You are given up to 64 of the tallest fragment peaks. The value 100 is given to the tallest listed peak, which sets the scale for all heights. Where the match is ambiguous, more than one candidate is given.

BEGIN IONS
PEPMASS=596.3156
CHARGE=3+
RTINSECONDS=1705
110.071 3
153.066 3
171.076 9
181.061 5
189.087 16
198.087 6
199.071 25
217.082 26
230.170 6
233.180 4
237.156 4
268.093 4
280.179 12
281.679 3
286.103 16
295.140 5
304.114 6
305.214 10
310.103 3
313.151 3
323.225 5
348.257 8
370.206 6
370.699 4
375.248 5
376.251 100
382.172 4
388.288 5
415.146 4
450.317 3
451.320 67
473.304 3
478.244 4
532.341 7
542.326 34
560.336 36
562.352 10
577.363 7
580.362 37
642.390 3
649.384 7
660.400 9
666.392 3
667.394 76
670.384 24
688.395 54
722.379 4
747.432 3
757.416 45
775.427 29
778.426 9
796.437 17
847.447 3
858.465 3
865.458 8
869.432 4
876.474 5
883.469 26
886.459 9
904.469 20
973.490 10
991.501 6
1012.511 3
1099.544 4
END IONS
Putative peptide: [TMTpro]-APSQSESESEK[TMTpro]
Probability: 0.99
PTMs: a TMTpro tag on the N-terminus and a TMTpro tag on K11
Chemical formula: C62[13C]14H125N15[15N]4O29
Calculated mass: 1785.9242 Da
Precursor mass error: +0.4 ppm
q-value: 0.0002
Source protein: Multiple PDZ domain protein (Mpdz, O55164)
What each peak is:
| m/z | ion |
|---|---|
| 189.09 | internal-SE-CO |
| 199.07 | internal-SE-H2O |
| 217.08 | internal-SE |
| 281.68 | y2-H2O++ |
| 286.10 | internal-SES-H2O |
| 295.14 | internal-PSQ-H2O |
| 304.11 | internal-SES |
| 305.21 | whole tag |
| 313.15 | internal-PSQ |
| 348.26 | a1 |
| 376.25 | b1 |
| 451.32 | y1 |
| 473.30 | b2 |
| 532.34 | a3 |
| 542.33 | b3-H2O |
| 560.34 | b3 |
| 562.35 | y2-H2O |
| 580.36 | y2 |
| 649.38 | y3-H2O |
| 660.40 | a4 |
| 667.39 | y3 |
| 670.38 | b4-H2O |
| 688.40 | b4 |
| 747.43 | a5 |
| 757.42 | b5-H2O |
| 775.43 | b5 |
| 778.43 | y4-H2O |
| 796.44 | y4 |
| 865.46 | y5-H2O |
| 876.47 | a6 |
| 883.47 | y5 |
| 886.46 | b6-H2O |
| 904.47 | b6 |
| 973.49 | b7-H2O |
| 991.50 | b7 |
| 1012.51 | y6 |
| 1099.54 | y7 |

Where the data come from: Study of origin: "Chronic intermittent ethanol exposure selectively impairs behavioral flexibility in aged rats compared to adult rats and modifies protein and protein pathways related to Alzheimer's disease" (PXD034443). The sample was taken from Rattus norvegicus. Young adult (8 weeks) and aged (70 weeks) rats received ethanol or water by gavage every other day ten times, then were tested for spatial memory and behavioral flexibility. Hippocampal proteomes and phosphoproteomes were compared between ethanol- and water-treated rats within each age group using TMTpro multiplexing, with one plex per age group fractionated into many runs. Recorded for this sample: material: hippocampus; time: aged (70 weeks old at start); tmt mix: ethanol gavage and water gavage rats; fraction: 14. Digestion enzyme: trypsin. The mass spectrometer was Q Exactive HF.